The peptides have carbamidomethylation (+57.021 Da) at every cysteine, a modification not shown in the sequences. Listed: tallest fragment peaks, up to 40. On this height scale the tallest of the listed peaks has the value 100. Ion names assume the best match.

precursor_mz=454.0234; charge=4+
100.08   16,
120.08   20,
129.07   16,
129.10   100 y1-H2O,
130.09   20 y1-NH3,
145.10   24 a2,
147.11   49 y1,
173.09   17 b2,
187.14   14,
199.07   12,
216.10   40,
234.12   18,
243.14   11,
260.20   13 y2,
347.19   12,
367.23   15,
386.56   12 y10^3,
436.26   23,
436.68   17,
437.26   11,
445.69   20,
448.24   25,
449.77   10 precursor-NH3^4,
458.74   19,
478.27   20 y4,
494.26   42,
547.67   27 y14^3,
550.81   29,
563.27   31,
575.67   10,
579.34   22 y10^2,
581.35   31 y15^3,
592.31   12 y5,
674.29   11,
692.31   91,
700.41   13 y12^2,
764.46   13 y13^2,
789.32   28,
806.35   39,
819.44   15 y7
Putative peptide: ATLKKNPLKNLNSMLK
Probability: 99%
Competing matches: n/a
Calculated mass: 1812.0655 Da; Precursor error: -0.6 ppm; Neutral mass: 1812.064 Da; Stretches of unproven order: K5-N6, P7-K9, N10-L11, S13-M14

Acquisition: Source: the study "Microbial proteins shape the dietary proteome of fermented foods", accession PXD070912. Conditions of this sample: material: tempeh; extract: SDS lysate, S-Trap tryptic peptides. Digestion: trypsin. The measurements used Orbitrap Exploris 480 as the mass spectrometer and HCD for fragmentation.